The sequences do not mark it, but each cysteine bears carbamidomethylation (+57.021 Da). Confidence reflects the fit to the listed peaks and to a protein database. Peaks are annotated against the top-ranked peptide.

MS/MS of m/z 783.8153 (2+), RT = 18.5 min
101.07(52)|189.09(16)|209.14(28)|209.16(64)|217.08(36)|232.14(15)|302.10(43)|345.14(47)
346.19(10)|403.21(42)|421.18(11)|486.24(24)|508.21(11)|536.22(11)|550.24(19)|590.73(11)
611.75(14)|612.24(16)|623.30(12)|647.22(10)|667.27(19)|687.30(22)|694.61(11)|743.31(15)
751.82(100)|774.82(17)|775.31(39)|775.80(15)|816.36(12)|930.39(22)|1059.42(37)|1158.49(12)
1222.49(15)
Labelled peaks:
232.14	y2
346.19	y3
403.21	y4
550.24	y5
687.30	y6
930.39	y8
1059.42	y9
1222.49	y10
611.75	y10(2+)
217.08	b2
345.14	b3
508.21	b4
486.24	y5-64
623.30	y6-64
667.27	y11-17(2+)
189.09	a2
751.82	prec-64(2+)
774.82	prec-18(2+)
775.31	prec-17(2+)
421.18	EQY internal
101.07	immonium Q
Call: SEQYENEHM[+15.9949]GNGR
Probability: 99%
Calculated mass: 1565.6165 Da
Intensity explained: 70%
Cleavages seen: 9 of 12
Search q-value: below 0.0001
Observed mass: 1565.616 Da
Stretches of unproven order: S1-E2, N6-E7, G12-R13

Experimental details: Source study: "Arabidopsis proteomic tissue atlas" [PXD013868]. In terms of species, the sample is from Arabidopsis thaliana. Sample details: strain: Columbia-0; genotype: wild type. Enzyme used for proteolysis: trypsin. Instrument and fragmentation method: Q Exactive HF, HCD.